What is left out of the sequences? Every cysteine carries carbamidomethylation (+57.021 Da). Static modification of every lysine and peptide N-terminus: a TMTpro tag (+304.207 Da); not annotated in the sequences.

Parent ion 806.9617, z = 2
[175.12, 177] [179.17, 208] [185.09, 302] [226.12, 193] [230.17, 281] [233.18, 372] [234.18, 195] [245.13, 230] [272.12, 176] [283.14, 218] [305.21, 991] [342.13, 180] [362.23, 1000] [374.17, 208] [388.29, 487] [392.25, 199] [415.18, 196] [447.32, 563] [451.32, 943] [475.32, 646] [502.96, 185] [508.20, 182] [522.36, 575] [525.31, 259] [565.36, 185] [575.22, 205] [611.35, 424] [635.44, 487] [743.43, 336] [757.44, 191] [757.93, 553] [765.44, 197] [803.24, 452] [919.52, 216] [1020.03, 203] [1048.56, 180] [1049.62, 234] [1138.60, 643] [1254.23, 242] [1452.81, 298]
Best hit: GLPFEAENK (0.99)
Elemental formula: C61[13C]14H119N13[15N]4O21
Calculated monoisotopic mass: 1611.9118 Da
Share of listed intensity explained: 41%
Cleavages seen: 6 of 8
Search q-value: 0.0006
Taxon: Homo sapiens
Precursor neutral mass: 1611.909 Da
What each peak is:
305.21 whole tag
362.23 b(1)
374.17 internal-PFE
447.32 a(2)
451.32 y(1)
475.32 b(2)
565.36 y(2)
765.44 y(4)
919.52 b(6)
1048.56 b(7)
1138.60 y(7)

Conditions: The sample is from Homo sapiens. The sample: run type: fraction series; material: spinal cord tissue; extract: high-pH reversed-phase peptide fraction; fraction: 87. The peptides come from proteins digested with trypsin. Run on Orbitrap Astral, fragmented with HCD.